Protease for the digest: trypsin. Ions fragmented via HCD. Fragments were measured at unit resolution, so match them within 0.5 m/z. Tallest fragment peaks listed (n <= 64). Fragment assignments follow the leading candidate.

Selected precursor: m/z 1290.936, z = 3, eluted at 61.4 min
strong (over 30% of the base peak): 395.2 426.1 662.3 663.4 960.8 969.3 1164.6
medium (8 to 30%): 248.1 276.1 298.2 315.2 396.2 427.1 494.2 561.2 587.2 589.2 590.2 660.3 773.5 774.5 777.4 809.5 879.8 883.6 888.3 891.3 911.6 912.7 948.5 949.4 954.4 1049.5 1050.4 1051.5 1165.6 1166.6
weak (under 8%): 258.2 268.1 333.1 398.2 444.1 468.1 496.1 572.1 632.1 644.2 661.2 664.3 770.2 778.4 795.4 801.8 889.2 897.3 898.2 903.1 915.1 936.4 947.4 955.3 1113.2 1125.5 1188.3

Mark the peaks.
395.2,y3+ +FTK
494.2,y4+ +V
662.3,y6+ +PA
777.4,y7+ +D
891.3,y8+ +N
948.5,y9+ +G
1049.5,y10+ +T
1164.6,y11+ +D
969.3,y18++
276.1,b2+ +M[Oxidation]Q
333.1,b3+ +G
496.1,b4+ +Y
809.5,b14++
258.2,b2-H2O+
315.2,b3-H2O+
795.4,a7+
248.1,y2+ or a2+
911.6,b16++ or y17-H2O++
396.2,y3+ isotope
663.4,y6+ isotope
778.4,y7+ isotope
949.4,y9+ isotope
1165.6,y11+ isotope

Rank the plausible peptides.
* M[Oxidation]QGYDVLHPMGWDAFGLPAEQYALDTGNDPAVFTK (confidence 0.99)

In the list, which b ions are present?
b2, b3, b4 and b14.

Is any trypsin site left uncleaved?
None were missed.

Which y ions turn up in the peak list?
y3, y4, y6, y7, y8, y9, y10, y11 and y18.

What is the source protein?
Leucine--tRNA ligase (leuS, P36430), residues 67 to 101.